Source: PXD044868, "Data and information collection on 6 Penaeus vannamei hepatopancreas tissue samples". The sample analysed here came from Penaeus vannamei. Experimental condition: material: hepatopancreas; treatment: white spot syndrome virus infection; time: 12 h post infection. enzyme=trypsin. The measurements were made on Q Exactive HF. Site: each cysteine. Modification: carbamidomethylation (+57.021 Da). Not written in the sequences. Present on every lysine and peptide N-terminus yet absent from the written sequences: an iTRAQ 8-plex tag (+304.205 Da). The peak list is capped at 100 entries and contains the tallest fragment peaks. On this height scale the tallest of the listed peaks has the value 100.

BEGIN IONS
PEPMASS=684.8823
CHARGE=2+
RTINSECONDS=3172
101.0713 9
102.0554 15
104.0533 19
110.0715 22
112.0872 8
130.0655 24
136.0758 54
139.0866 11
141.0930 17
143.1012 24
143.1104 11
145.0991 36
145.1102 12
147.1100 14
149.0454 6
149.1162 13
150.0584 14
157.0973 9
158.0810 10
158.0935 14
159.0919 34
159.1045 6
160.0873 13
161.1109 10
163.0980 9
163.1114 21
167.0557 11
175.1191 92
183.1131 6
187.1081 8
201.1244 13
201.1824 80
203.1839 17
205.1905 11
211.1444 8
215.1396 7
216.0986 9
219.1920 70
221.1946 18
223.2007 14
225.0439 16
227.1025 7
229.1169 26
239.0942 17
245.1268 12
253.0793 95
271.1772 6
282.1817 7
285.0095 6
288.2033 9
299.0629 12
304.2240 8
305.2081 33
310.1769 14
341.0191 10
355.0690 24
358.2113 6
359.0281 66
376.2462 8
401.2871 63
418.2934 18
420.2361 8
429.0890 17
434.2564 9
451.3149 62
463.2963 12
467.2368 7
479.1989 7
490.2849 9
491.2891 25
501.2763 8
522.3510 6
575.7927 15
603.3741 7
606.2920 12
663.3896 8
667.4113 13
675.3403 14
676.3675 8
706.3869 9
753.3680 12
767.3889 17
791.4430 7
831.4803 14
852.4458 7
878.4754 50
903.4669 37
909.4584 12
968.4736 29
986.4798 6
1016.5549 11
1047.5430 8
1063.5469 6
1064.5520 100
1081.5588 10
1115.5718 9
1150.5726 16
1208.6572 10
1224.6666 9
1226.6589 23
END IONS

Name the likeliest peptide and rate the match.
WSQFDLLR (prob. 0.98)

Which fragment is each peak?
175.1191	y1 +R
288.2033	y2 +L
401.2871	y3 +L
663.3896	y5 +FD
791.4430	y6 +Q
878.4754	y7 +S
491.2891	b1 +W
706.3869	b3 +SQ
968.4736	b5 +FD
1081.5588	b6 +L
158.0935	y1-NH3
271.1772	y2-NH3
1063.5469	b6-H2O
1064.5520	b6-NH3
463.2963	a1
676.3675	parent-NH3^2
101.0713	imm(Q)
112.0872	imm(R-NH3)
159.0919	imm(W)

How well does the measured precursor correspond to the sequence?
The deviation from the calculated m/z of 684.8825 is -0.3 ppm.

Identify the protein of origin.
Endothelin-converting enzyme 1 (C7M84_021305, A0A3R7LPK0), residues 162 to 169.